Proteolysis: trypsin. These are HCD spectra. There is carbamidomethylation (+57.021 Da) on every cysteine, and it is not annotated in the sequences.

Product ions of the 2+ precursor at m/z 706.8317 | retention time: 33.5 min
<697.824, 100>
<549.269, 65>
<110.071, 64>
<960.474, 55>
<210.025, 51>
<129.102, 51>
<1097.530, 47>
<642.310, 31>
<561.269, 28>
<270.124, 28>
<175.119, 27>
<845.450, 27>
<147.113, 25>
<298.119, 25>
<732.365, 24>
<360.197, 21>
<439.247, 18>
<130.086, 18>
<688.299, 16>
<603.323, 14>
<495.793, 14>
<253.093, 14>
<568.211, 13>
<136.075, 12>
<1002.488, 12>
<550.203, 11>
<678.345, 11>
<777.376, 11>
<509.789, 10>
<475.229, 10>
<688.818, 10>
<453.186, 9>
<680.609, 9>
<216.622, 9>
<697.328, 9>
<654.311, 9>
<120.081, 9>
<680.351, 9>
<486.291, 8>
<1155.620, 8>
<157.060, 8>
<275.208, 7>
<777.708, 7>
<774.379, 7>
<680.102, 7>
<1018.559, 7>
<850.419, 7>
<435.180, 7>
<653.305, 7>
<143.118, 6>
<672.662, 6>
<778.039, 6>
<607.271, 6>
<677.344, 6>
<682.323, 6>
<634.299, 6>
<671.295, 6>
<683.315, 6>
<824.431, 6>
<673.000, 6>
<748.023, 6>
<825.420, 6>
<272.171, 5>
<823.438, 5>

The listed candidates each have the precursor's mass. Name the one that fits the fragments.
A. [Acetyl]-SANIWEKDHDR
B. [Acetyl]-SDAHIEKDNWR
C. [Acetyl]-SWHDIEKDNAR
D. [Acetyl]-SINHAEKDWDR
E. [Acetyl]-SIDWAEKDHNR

(C)
For the b and y ions, the match counts are 2 for A, 5 for B, 12 for C, 2 for D and 2 for E.

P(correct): 0.85
Interpreted peaks:
| m/z | ion |
|---|---|
| 175.119 | y1 |
| 360.197 | y3 |
| 475.229 | y4 |
| 603.323 | y5 |
| 732.365 | y6 |
| 845.450 | y7 |
| 960.474 | y8 |
| 1097.530 | y9 |
| 549.269 | y9++ |
| 642.310 | y10++ |
| 453.186 | b3 |
| 568.211 | b4 |
| 298.119 | b2-H2O |
| 435.180 | b3-H2O |
| 550.203 | b4-H2O |
| 697.824 | precursor-H2O++ |
| 253.093 | int HD |
| 110.071 | Imm-H |